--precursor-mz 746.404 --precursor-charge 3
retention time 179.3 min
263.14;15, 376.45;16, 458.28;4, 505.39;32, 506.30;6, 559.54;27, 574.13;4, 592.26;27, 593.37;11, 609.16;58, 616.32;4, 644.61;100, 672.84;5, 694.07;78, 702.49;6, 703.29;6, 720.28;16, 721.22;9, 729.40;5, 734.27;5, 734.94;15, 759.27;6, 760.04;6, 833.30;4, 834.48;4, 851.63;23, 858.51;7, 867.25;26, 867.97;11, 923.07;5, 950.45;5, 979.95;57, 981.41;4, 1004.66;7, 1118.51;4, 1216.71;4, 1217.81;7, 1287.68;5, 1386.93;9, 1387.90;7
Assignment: (tmt)-N(deam)GTLLC(cam)DLVAVMQSEK(tmt) (probable)
Modified residues: a TMT 6/10/11-plex tag on the N-terminus, deamidation on N1, carbamidomethylation on C6 and a TMT 6/10/11-plex tag on K16
Explained intensity: 64%
Organism: Paratrimastix pyriformis
Precursor neutral mass: 2236.190 Da
Order not shown by the fragments: N1-T3, L4-D7, M12-S14
Peak annotations: [(644.61, "b(10)^2"), (694.07, "b(11)^2"), (609.16, "b(9)^2"), (505.39, "y(2)"), (559.54, "b(8)^2"), (867.25, "b(14)^2"), (851.63, "y(5)"), (376.45, "y(1)"), (867.97, "y(13)^2"), (1386.93, "b(11)"), (1004.66, "b(7)"), (1387.90, "b(11)+i"), (506.30, "y(2)+i"), (702.49, "y(4)-18"), (1287.68, "b(10)"), (834.48, "y(5)-17"), (1216.71, "b(9)")]

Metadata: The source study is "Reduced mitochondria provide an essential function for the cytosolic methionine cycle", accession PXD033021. The sample originates from Paratrimastix pyriformis. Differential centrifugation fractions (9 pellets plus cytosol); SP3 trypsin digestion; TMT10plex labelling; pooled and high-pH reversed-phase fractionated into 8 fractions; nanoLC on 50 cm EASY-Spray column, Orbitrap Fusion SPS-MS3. Conditions of this sample: material: cells; tmt channels: differential centrifugation subcellular fractions (LOPIT). The sample was digested using trypsin. MS instrument: Orbitrap Fusion | fragmentation: CID. Fragment m/z values are accurate only to about 0.5.